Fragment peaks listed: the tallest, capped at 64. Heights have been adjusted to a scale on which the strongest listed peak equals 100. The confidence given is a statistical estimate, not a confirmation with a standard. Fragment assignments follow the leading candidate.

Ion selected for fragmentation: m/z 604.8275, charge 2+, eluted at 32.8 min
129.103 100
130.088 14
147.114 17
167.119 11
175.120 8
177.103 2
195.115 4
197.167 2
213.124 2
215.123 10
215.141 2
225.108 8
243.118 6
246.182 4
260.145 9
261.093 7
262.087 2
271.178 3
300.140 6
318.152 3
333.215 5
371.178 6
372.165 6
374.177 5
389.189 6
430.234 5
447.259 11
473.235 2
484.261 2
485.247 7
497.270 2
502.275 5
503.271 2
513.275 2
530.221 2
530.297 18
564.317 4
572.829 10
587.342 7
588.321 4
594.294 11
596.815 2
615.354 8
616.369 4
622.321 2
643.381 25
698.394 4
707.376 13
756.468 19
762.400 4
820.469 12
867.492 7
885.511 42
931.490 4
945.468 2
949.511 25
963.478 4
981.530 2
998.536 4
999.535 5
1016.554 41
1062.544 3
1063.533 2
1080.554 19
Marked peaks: y(1)-H2O 129.103, y(1)-NH3 130.088, y(1) 147.114, b(2)-NH3 243.118, y(2) 246.182, b(2) 260.145, y(3) 333.215, b(3)-H2O 371.178, b(3)-NH3 372.165, int(MEL) 374.177, b(3) 389.189, y(4)-NH3 430.234, y(4) 447.259, b(8)-H2O++ 473.235, b(4)-H2O 484.261, b(4)-NH3 485.247, b(4) 502.275, y(5)-CH4SO 530.297, precursor-CH4SO++ 572.829, y(5) 594.294, b(5) 615.354, y(6)-CH4SO 643.381, b(6)-CH4SO 698.394, y(6) 707.376, y(7)-CH4SO 756.468, b(6) 762.400, y(7) 820.469, y(8)-CH4SO 885.511, y(8)-H2O 931.490, b(8)-H2O 945.468, y(8) 949.511, b(8) 963.478, b(9)-CH4SO 998.536, y(9)-CH4SO 1016.554, b(9) 1062.544, y(9)-NH3 1063.533, y(9) 1080.554
Candidates:
* KMELLM(+15.99)NSVK [0.99]
Elemental formula: C51H93N13O16S2
Precursor error: +8.3 ppm
Share of listed intensity explained: 81%
Bonds covered: 9 of 9
Source protein: tRNA-uridine aminocarboxypropyltransferase 2 (DTWD2, Q8NBA8)
Position in protein: 288-297
Protein's organism: Homo sapiens
Observed mass: 1207.640 Da
Residues whose order the peaks leave open: none

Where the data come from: The sample was taken from Homo sapiens. Peptides were produced with trypsin as the protease. Note that fragmentation was by HCD.